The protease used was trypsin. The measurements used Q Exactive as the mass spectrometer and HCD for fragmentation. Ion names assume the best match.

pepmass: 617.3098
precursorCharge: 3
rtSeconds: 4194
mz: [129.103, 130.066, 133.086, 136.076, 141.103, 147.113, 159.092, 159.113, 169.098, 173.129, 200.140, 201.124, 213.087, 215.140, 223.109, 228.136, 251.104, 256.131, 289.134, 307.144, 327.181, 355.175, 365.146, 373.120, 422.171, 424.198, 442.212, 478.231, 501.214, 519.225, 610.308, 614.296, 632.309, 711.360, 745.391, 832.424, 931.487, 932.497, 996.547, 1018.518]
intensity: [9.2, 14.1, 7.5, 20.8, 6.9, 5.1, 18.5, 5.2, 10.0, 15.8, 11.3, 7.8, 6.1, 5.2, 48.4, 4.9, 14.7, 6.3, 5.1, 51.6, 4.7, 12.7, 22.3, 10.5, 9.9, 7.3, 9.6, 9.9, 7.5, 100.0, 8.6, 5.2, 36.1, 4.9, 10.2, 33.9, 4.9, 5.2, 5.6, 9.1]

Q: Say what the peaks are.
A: y1 (147.113), y2 (307.144), y3 (422.171), y4 (519.225), y5 (632.309), y6 (745.391), y7 (832.424), y8 (931.487), b2 (251.104), b3 (365.146), b4 (478.231), y1-H2O (129.103), y2-H2O (289.134), y4-H2O (501.214), y5-H2O (614.296), a2 (223.109), PA-CO internal (141.103), PA internal (169.098), SI-CO internal (173.129), NL-CO internal (200.140), SI internal (201.124), PD internal (213.087), NL internal (228.136), PAW internal (355.175), PDC[Carbamidomethyl] internal (373.120), PAWS internal (442.212), Y immonium (136.076), W immonium (159.092), y8 isotope (932.497)

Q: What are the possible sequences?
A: SYNLPAWSVSILPDC[Carbamidomethyl]K - confident

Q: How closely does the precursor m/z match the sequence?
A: Calculation gives m/z 617.3100, hence an error of -0.2 ppm.

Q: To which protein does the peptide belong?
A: Beta-galactosidase 8 (BGAL8, Q9SCV4, Arabidopsis thaliana), residues 398 to 413; it is shared, with other genes numbering 3.

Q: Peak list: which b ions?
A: b2, b3 and b4.